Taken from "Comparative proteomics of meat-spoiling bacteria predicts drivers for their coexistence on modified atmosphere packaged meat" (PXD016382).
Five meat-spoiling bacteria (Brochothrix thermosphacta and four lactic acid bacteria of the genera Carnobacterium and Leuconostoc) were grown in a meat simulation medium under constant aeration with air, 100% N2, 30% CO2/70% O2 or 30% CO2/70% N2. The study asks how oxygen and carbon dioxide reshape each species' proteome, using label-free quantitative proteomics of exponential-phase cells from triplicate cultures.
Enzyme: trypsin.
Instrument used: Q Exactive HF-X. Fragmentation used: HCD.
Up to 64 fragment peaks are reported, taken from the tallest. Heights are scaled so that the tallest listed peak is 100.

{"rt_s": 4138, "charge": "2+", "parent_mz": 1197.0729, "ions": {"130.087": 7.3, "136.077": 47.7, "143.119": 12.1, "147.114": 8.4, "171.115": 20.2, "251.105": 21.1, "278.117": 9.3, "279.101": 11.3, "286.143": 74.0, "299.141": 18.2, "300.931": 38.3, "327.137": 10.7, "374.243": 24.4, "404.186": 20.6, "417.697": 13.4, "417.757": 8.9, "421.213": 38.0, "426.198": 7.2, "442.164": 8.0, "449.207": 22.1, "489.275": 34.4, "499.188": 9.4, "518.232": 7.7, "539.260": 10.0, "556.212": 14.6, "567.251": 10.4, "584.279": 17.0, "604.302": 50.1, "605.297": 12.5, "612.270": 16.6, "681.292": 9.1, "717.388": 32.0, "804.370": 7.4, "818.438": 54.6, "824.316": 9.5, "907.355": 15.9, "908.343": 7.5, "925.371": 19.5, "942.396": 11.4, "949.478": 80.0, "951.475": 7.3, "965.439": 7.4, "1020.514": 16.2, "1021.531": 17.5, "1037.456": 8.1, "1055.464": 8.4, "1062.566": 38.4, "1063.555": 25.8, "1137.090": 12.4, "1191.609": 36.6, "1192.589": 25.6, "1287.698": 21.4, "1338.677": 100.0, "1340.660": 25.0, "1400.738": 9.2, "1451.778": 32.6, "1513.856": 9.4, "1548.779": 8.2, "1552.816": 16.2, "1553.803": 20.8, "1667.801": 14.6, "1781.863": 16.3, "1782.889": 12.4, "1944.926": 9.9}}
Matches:
* GLDYYNDTIFEIMTLDDNLK | low, 45%
* GLDYYNDTIFEIMTIDDNLK | low, 45%
These differ only by I and L, which have the same mass.
Measured neutral mass: 2392.131 Da
Annotation for the first candidate:
130.087 y1-NH3
136.077 imm Y
143.119 a2
147.114 y1
171.115 b2
251.105 int(DY-CO)
278.117 int(YN)
279.101 int(DY)
286.143 b3
299.141 int(YY-CO)
327.137 int(YY)
374.243 y3
421.213 a4
442.164 int(DYY)
449.207 b4
489.275 y4
556.212 int(DYYN)
584.279 a5
604.302 y5
612.270 b5
717.388 y6
818.438 y7
824.316 b7-NH3
925.371 b8-NH3
942.396 b8
949.478 y8
1037.456 b9-H2O
1055.464 b9
1062.566 y9
1191.609 y10
1338.677 y11
1451.778 y12
1552.816 y13
1781.863 y15
1944.926 y16